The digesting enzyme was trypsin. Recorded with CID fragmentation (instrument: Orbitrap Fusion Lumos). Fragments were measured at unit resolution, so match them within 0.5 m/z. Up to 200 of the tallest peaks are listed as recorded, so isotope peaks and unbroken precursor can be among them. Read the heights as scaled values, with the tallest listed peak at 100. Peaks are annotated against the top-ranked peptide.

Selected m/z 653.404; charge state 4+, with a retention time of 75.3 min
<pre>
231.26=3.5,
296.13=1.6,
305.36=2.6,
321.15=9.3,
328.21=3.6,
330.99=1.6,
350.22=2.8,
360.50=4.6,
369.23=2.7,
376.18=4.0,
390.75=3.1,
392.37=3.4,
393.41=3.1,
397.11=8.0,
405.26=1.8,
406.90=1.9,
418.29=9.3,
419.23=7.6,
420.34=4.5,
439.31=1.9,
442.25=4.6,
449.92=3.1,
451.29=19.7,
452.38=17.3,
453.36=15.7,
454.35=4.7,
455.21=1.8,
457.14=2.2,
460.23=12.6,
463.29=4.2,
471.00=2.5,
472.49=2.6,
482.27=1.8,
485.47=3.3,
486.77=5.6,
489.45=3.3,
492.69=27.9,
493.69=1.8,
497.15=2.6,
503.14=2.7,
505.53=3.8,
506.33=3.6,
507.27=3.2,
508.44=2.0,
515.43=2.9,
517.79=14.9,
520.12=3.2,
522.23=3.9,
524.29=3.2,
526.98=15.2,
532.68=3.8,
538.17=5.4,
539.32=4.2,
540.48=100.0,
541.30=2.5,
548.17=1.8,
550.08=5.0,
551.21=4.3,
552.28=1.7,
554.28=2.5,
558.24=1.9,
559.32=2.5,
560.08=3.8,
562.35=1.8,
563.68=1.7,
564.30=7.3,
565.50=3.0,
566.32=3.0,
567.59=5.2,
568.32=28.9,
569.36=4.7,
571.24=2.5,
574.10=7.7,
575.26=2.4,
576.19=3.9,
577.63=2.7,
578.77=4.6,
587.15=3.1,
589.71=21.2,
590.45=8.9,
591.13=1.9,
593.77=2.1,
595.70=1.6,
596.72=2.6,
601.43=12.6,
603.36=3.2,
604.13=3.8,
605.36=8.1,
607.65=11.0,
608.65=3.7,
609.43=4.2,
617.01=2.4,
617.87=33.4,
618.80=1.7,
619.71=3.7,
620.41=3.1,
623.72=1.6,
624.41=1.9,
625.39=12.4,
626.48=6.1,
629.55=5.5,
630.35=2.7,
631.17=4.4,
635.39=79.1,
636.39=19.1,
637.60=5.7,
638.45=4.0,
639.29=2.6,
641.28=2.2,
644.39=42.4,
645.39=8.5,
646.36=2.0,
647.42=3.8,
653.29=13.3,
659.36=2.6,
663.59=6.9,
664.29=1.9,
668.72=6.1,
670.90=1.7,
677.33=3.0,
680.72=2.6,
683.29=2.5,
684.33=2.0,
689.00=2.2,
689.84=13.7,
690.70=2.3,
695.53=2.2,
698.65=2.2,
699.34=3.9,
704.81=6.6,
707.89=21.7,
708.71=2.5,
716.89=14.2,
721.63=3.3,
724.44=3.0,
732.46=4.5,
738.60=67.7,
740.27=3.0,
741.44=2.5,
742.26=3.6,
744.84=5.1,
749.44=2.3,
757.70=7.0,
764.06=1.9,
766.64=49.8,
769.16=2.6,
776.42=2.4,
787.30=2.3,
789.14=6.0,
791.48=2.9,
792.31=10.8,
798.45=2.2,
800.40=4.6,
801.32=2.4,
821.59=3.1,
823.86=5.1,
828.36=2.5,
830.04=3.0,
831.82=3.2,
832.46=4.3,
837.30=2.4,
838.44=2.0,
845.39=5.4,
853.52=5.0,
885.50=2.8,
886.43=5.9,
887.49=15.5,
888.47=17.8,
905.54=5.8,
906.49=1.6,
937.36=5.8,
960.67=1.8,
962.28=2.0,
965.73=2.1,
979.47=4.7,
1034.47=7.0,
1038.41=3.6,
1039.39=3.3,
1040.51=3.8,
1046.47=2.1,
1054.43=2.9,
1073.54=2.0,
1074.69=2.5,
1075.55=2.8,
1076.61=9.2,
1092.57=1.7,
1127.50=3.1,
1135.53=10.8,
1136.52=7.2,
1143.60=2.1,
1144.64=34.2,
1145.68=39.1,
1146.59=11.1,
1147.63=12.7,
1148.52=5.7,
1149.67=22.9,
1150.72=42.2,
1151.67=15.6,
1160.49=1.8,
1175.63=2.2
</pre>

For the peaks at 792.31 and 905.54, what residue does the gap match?
The gap comes to 113.23. The residue that fits is leucine or isoleucine (L/I), residue mass 113.08.

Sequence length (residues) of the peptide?
A total of 16 residues.

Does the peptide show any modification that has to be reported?
Yes, specifically a TMTpro tag on the N-terminus, a TMTpro tag on K15 and a TMTpro tag on K16.

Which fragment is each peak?
y_1 +K[+304.2071] = 451.29, y_4++ +PVK[+304.2071] = 540.48, y_8++ = 738.60, y_8+++ = 492.69, b_5 = 792.31, b_6 +L = 905.54, b_7 +E = 1034.47, b_8 +T = 1135.53, b_8++ = 568.32, b_11++ +PSL = 716.89, b_12++ +V = 766.64, b_6-H2O = 887.49, b_11-H2O++ = 707.89, a_4 = 635.39, b_6 isotope = 906.49, b_8 isotope = 1136.52

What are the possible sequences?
{"[+304.2071]-STGLELETPSLVPVK[+304.2071]K[+304.2071]": "near certain"}

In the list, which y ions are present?
y1, y4 and y8.